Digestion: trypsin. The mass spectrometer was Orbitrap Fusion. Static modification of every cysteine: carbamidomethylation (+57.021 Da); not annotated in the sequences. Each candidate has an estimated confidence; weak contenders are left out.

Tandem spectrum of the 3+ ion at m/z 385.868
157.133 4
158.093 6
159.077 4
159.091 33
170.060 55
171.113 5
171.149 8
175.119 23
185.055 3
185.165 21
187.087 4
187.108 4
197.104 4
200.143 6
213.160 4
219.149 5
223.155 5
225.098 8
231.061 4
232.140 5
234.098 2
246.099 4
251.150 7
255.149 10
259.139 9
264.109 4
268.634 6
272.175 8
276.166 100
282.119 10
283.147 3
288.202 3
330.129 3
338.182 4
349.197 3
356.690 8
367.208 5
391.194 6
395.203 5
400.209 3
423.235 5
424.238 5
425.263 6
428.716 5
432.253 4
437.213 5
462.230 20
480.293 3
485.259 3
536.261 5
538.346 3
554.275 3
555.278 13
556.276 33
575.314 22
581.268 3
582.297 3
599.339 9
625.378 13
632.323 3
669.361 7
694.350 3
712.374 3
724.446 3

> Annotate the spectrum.
175.119 y1 | 276.166 y2 | 391.194 y3 | 462.230 y4 | 575.314 y5 | 712.374 y6 | 356.690 y6²⁺ | 400.209 y7²⁺ | 428.716 y8²⁺ | 485.259 y9²⁺ | 158.093 y1-NH3 | 259.139 y2-NH3 | 272.175 a2 | 171.113 LG internal | 197.104 SH-CO internal | 223.155 HL-CO internal | 225.098 SH internal | 251.150 HL internal | 264.109 GSH-H2O internal | 282.119 GSH internal | 338.182 SHL internal | 395.203 LGSH internal | 437.213 HLAD internal | 159.091 imm W

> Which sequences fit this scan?
WLGSHLADTR
Match confidence: 0.99
Lower-ranked matches: none close
Looks chimeric with: VVDDVSLHIR (3+, m/z 384.88): 288.202 y2 | 425.263 y3 | 538.346 y4 | 625.378 y5 | 724.446 y6